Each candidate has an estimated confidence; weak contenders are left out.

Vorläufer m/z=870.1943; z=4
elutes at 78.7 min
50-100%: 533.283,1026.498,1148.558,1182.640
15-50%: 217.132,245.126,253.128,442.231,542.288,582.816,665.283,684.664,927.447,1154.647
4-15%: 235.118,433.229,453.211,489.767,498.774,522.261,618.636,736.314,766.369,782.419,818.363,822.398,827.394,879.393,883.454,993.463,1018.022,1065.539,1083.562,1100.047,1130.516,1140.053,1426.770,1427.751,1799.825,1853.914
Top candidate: MRPHIFTLSVPFPTPLEAEIAHGSLAPDAEPH (0.99)
PTMs: none
Bond coverage: 17 of 31
Species: Homo sapiens
Neutral mass: 3476.748 Da
Fragment assignments: 1148.56: y(22)^2, 533.28: b(9)-H2O^2, 1026.50: y(20)^2, 1182.64: b(10), 253.13: y(2), 927.45: y(18)^2, 542.29: b(9)^2, 1154.65: a(10), 442.23: b(7)^2, 582.82: b(10)-H2O^2, 245.13: int(PF), 217.13: int(PF-CO), 665.28: y(6), 684.66: y(20)^3, 618.64: y(18)^3, 1083.56: b(9), 235.12: y(2)-H2O, 489.77: b(8)-H2O^2, 433.23: b(7)-H2O^2, 498.77: b(8)^2, 1065.54: b(9)-H2O, 1130.52: y(11), 1426.77: b(12), 883.45: b(7), 1853.91: y(18), 453.21: y(4), 1018.02: b(18)^2, 1100.05: y(21)^2, 993.46: y(10), 822.40: y(16)^2, 736.31: y(7), 522.26: b(4), 782.42: b(6)

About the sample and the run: The sample comes from Homo sapiens. Fragmentation = HCD.